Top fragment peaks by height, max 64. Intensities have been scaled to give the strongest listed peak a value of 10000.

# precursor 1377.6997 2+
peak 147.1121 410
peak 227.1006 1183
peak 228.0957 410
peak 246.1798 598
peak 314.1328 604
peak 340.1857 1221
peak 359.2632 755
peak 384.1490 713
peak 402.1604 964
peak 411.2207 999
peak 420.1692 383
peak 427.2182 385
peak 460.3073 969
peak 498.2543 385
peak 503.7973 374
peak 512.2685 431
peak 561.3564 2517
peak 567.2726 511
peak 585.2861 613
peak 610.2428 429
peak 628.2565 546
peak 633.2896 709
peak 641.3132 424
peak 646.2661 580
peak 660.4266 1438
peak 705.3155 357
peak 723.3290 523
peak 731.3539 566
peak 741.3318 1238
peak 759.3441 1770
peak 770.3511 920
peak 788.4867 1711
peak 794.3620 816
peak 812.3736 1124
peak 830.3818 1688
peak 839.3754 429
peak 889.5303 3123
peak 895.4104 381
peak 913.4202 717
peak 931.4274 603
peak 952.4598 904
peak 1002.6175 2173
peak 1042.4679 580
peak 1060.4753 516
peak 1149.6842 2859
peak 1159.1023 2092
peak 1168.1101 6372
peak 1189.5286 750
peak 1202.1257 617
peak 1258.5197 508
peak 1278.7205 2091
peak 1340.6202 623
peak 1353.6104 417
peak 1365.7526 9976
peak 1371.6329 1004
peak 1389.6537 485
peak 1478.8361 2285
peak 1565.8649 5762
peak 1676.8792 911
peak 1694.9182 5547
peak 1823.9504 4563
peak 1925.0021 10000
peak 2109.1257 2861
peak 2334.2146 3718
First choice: SSASSPELATEESISEFLTQVTTLVK
Posterior probability: 0.99
Modified residues: none
Formula: C119H196N28O46
Monoisotopic mass: 2753.3859 Da
Error: -0.4 ppm
Cleavages seen: 20 of 25
Order taken from the database: S1-S5, P6-E7
Fragment annotation: 147.1121 [y1+], 227.1006 [internal PE], 228.0957 [b3-H2O+], 246.1798 [y2+], 314.1328 [internal SPE], 340.1857 [internal PEL], 359.2632 [y3+], 402.1604 [b5-H2O+], 411.2207 [internal PELA], 420.1692 [b5+], 427.2182 [internal SPEL], 460.3073 [y4+], 512.2685 [internal PELAT], 561.3564 [y5+], 628.2565 [b7-H2O+], 641.3132 [internal PELATE], 646.2661 [b7+], 660.4266 [y6+], 731.3539 [a8+], 741.3318 [b8-H2O+], 759.3441 [b8+], 788.4867 [y7+], 812.3736 [b9-H2O+], 830.3818 [b9+], 889.5303 [y8+], 913.4202 [b10-H2O+], 931.4274 [b10+], 1002.6175 [y9+], 1042.4679 [b11-H2O+], 1060.4753 [b11+], 1149.6842 [y10+], 1159.1023 [y21-H2O++], 1168.1101 [y21++], 1189.5286 [b12+], 1258.5197 [b13-H2O+], 1278.7205 [y11+], 1365.7526 [y12+], 1371.6329 [b14-H2O+], 1478.8361 [y13+], 1565.8649 [y14+], 1676.8792 [y15-H2O+], 1694.9182 [y15+], 1823.9504 [y16+], 1925.0021 [y17+], 2109.1257 [y19+]

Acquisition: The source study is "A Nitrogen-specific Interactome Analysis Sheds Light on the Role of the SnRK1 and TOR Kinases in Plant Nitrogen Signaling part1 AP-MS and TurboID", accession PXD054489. Source species: Arabidopsis thaliana. The sample: strain: PSB-D cell culture; material: cell suspension culture cells. The protease here was trypsin. Spectra were acquired on Q Exactive.